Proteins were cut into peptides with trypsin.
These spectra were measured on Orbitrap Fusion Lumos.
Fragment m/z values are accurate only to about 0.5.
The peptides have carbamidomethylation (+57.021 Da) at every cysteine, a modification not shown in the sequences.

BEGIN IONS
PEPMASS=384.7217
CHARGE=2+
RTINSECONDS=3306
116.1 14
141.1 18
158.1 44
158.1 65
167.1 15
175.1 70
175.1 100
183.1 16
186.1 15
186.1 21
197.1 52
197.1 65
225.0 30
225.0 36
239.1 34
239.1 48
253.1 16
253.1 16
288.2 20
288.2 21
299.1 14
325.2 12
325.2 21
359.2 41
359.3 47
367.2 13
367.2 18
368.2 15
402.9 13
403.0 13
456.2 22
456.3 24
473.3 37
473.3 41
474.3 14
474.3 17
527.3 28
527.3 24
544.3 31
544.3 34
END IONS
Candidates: {"(pyro)-QLANAIR": "99%"}
Elemental formula: C33H57N11O10 | Calculated mass: 767.4290 Da | Intensity explained: 34% | Bond coverage: 5 of 6 | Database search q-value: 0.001 | Residues whose order the peaks leave open: Q1-L2
Peaks accounted for: 175.1 = y_1, 288.2 = y_2, 359.3 = y_3, 473.3 = y_4, 544.3 = y_5, 225.0 = b_2, 456.3 = y_4-17, 527.3 = y_5-17, 197.1 = a_2, 474.3 = y_4 13C